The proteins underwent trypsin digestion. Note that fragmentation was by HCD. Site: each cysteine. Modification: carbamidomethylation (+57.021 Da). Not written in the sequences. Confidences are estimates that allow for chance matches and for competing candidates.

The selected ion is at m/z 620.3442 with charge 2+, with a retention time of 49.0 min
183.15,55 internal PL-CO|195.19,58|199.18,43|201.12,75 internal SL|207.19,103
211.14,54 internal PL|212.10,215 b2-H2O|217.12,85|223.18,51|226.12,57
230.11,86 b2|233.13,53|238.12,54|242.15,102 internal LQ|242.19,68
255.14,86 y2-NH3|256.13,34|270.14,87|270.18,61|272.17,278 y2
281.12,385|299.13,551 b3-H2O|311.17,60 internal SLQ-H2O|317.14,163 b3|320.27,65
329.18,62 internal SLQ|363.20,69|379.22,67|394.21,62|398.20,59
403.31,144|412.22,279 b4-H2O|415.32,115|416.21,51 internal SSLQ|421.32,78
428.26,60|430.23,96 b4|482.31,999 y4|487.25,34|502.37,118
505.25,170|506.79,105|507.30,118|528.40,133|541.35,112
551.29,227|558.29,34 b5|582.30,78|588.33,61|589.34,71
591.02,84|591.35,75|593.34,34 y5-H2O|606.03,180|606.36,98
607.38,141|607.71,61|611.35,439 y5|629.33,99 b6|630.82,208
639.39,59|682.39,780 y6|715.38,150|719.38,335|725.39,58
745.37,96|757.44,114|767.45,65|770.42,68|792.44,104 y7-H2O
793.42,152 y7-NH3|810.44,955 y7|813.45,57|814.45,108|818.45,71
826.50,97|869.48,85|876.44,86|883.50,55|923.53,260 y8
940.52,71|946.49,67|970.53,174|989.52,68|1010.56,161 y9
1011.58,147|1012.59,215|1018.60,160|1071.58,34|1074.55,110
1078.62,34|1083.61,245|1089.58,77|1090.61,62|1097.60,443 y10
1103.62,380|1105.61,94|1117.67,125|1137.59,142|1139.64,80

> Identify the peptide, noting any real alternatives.
- (carb)-VSSLQAEPLPR: 90%

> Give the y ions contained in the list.
y2, y4, y5, y6, y7, y8, y9 and y10.

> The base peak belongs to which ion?
That's y4 at m/z 482.31, in other words the last 4 residues (PLPR), charge 1+.

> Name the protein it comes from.
Rab3 GTPase-activating protein non-catalytic subunit (RAB3GAP2, Q9H2M9), residues 914 to 924.